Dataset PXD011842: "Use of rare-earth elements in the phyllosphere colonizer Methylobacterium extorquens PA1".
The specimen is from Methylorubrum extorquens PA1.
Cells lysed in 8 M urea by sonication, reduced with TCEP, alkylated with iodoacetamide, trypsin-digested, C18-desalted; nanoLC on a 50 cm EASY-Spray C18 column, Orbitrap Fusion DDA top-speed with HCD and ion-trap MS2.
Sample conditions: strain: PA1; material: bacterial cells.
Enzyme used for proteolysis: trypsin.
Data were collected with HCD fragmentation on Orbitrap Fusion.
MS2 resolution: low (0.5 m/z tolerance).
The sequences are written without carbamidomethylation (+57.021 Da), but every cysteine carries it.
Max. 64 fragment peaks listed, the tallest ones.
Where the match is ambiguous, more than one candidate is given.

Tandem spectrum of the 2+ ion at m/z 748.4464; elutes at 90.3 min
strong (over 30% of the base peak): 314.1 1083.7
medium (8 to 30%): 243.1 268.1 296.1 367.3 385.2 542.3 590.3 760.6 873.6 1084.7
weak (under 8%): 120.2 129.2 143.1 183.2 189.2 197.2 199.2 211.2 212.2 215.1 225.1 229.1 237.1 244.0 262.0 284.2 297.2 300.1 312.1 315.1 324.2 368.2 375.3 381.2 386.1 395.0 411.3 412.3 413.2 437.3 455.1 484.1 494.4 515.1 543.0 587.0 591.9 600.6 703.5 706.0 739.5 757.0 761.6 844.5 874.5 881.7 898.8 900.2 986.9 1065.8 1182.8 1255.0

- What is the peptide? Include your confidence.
  1) ELAVPIIGLSQLSR	0.99

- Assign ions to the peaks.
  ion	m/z
y3	375.3
y5	590.3
y6	703.5
y7	760.6
y8	873.6
y8++	437.3
y10	1083.7
y10++	542.3
y11	1182.8
y11++	591.9
b2	243.1
b3	314.1
b4	413.2
b2-H2O	225.1
b3-H2O	296.1
a2	215.1
a4	385.2
y7 isotope	761.6
y8 isotope	874.5
y10 isotope	1084.7